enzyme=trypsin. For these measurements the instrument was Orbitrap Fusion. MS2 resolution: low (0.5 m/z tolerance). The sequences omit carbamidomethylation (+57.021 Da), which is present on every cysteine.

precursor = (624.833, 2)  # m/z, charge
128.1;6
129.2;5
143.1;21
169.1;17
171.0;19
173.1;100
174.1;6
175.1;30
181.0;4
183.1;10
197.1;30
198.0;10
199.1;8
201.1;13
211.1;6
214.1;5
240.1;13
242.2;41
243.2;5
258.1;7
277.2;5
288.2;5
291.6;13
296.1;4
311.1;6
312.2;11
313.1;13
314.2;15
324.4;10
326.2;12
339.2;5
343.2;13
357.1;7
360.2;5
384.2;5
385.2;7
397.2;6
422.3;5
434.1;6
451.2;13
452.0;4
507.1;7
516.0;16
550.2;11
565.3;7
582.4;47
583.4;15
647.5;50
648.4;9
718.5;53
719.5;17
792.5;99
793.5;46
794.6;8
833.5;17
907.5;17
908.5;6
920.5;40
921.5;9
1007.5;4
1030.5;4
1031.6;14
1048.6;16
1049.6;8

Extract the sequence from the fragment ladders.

The precursor appears at m/z 624.833 with charge 2+; its neutral mass is 1247.651 Da.

Stepping through the y ions from the C-terminus, beginning from water plus a proton (19.018):
y1 175.1: +156.1 = R
y2 288.2: +113.1 = L/I
y3 451.2: +163.0 = Y
y4 550.2: +99.0 = V
y5 647.5: +97.3 = P
y6 718.5: +71.0 = A
y7 833.5: +115.0 = D
y8 920.5: +87.0 = S
y9 1048.6: +128.1 = K/Q
MH+ exceeds the last y ion by 200.1, corresponding to tentatively A + E, or L/I + S, or T + V, order unknown

These singly charged ions give only part of the sequence: <200.1>(K/Q)SDAPVYLR. Read L as L or I.

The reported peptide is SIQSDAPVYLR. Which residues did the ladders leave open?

200.1: SI, 200.116 by calculation
The whole peptide comes to 1247.651 Da, against 1247.651 measured.

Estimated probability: 99%
Identified fragments: 173.1 [a2], 718.5 [y6], 647.5 [y5], 920.5 [y8], 175.1 [y1], 833.5 [y7], 719.5 [y6 13C], 1048.6 [y9], 1031.6 [y9-17], 451.2 [y3], 201.1 [b2], 312.2 [b3-17], 550.2 [y4], 183.1 [b2-18], 324.4 [y5^2], 921.5 [y8 13C], 648.4 [y5 13C], 1049.6 [y9 13C], 311.1 [b3-18], 288.2 [y2], 1030.5 [y9-18]